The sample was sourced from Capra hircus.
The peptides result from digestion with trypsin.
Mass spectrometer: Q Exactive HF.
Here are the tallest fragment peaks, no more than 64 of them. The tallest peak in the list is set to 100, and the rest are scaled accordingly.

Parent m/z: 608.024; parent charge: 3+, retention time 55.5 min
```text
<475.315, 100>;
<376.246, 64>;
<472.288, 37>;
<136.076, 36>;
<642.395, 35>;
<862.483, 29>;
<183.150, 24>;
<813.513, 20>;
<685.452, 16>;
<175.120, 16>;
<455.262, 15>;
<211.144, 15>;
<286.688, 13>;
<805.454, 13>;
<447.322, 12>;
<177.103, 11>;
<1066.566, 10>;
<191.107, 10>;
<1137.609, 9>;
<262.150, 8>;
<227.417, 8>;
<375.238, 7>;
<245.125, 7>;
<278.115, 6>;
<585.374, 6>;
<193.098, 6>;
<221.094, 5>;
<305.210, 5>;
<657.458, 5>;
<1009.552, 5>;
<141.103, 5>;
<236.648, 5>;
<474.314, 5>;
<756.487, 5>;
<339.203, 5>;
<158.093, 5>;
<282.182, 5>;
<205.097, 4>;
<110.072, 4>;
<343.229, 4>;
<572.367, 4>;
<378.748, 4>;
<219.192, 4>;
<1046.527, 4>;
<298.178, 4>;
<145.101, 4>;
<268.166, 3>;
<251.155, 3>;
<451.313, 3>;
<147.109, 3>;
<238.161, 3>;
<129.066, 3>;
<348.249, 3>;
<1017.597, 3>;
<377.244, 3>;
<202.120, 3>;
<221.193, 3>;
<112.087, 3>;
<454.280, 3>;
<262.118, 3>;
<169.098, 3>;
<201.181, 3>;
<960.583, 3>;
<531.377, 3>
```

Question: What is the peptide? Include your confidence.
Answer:
#1 (itraq8)-AVPLAGFGYGLPISR (confidence 0.99)

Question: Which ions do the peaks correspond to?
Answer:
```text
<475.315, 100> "b2";
<376.246, 64> "b1";
<472.288, 37> "y4";
<136.076, 36> "immonium Y";
<642.395, 35> "y6";
<862.483, 29> "y8";
<183.150, 24> "int. PL-CO";
<813.513, 20> "b6";
<685.452, 16> "b4";
<175.120, 16> "y1";
<455.262, 15> "y4-NH3";
<211.144, 15> "int. PL";
<286.688, 13> "n/a";
<805.454, 13> "y7";
<447.322, 12> "a2";
<177.103, 11> "int. GF-CO";
<1066.566, 10> "y10";
<191.107, 10> "n/a";
<1137.609, 9> "y11";
<262.150, 8> "y2";
<227.417, 8> "n/a";
<375.238, 7> "y3";
<245.125, 7> "y2-NH3";
<278.115, 6> "int. GYG";
<585.374, 6> "y5";
<193.098, 6> "int. GY-CO";
<221.094, 5> "int. GY";
<305.210, 5> "n/a";
<657.458, 5> "a4";
<1009.552, 5> "y9";
<141.103, 5> "n/a";
<236.648, 5> "y4++";
<474.314, 5> "n/a";
<756.487, 5> "b5";
<339.203, 5> "int. PLAG";
<158.093, 5> "y1-NH3";
<282.182, 5> "int. PLA";
<205.097, 4> "int. GF";
<110.072, 4> "n/a";
<343.229, 4> "n/a";
<572.367, 4> "b3";
<378.748, 4> "n/a";
<219.192, 4> "n/a";
<1046.527, 4> "n/a";
<298.178, 4> "int. PIS";
<145.101, 4> "n/a";
<268.166, 3> "int. GLP";
<251.155, 3> "n/a";
<451.313, 3> "n/a";
<147.109, 3> "n/a";
<238.161, 3> "n/a";
<129.066, 3> "int. AG";
<348.249, 3> "a1";
<1017.597, 3> "b8";
<377.244, 3> "n/a";
<202.120, 3> "n/a";
<221.193, 3> "n/a";
<112.087, 3> "immonium R-NH3";
<454.280, 3> "y4-H2O";
<262.118, 3> "int. GFG";
<169.098, 3> "n/a";
<201.181, 3> "n/a";
<960.583, 3> "b7";
<531.377, 3> "n/a"
```

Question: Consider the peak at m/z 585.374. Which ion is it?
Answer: The peak at m/z 585.374 is y5: the last 5 residues (LPISR), charge 1+.

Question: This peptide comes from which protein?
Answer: Protein-serine/threonine kinase (PDK1, A0A452EB53), residues 351 to 365.